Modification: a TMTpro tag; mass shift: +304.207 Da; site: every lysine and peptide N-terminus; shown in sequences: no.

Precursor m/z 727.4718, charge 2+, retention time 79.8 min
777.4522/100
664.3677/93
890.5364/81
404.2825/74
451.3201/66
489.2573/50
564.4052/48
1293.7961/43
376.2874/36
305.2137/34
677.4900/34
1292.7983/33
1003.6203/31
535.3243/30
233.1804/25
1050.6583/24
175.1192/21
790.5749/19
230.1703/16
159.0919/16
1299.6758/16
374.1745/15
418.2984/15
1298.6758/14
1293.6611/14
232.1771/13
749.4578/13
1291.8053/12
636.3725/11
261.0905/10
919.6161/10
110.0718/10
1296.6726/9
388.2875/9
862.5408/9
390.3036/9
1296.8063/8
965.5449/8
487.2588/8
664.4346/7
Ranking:
#1 VMELLLK, 90%
#2 VMEIILK, 10%
Leucine and isoleucine cannot be told apart here.
Modified residues: only the fixed ones
Formula: C55[13C]14H122N10[15N]4O16S
Calculated mass: 1452.9235 Da
Mass error: +3.8 ppm
Assigned peaks for the leading candidate: 261.0905 is internal ME | 305.2137 is whole tag | 374.1745 is internal MEL | 376.2874 is a(1) | 404.2825 is b(1) | 451.3201 is y(1) | 487.2588 is internal MELL | 535.3243 is b(2) | 564.4052 is y(2) | 636.3725 is a(3) | 664.3677 is b(3) | 677.4900 is y(3) | 749.4578 is a(4) | 777.4522 is b(4) | 790.5749 is y(4) | 862.5408 is a(5) | 890.5364 is b(5) | 919.6161 is y(5) | 1003.6203 is b(6) | 1050.6583 is y(6)

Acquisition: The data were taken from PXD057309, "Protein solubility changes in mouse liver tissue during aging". The sample derives from Mus musculus. Sample conditions: run type: fraction series; material: liver; fraction: 15. Protease: trypsin. Measured on Orbitrap Exploris 480 (HCD).